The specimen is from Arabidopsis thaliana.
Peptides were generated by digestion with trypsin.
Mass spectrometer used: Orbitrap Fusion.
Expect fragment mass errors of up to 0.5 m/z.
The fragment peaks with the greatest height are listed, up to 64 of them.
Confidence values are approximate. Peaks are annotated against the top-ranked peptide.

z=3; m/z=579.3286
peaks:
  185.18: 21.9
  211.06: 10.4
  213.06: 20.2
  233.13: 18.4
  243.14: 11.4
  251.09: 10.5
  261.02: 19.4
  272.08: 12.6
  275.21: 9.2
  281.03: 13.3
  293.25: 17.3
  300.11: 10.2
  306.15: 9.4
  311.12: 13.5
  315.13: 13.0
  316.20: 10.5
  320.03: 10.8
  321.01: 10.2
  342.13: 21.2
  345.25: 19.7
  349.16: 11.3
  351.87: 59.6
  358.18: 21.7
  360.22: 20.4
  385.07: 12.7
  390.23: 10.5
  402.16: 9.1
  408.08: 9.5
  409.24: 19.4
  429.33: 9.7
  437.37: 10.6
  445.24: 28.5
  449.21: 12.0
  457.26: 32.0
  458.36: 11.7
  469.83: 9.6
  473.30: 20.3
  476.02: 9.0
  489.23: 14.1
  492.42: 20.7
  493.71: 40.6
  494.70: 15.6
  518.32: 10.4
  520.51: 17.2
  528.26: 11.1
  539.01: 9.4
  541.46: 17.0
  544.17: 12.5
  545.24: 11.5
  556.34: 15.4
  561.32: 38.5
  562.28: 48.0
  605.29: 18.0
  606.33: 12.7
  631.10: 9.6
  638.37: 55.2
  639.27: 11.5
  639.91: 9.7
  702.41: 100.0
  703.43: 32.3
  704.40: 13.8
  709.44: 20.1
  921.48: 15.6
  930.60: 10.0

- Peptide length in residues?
  The peptide has 15 residues.

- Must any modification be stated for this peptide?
  Yes, it carries oxidation on M12.

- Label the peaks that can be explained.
  y3 +VVK = 345.25, y4 +M[Oxidation] = 492.42, y5 +L = 605.29, y6 +P = 702.41, y6++ = 351.87, y8 +DI = 930.60, b2 +VI = 213.06, b3 +F = 360.22, b4 +L = 473.30, b8 = 921.48, a2 = 185.18, y6 iso1 = 703.43

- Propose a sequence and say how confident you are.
  VIFLEGFDIPLM[Oxidation]VVK
Certainty: 0.99

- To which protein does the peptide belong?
  Arginine--tRNA ligase, chloroplastic/mitochondrial (EMB1027, O23247), residues 353 to 367; it is shared, with other genes numbering 3.

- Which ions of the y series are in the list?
  y3, y4, y5, y6 and y8.

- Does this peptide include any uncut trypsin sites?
  There are none.

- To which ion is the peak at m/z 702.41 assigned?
  Peak at m/z 702.41, assigned y6: the last 6 residues (PLMVVK), charge 1+.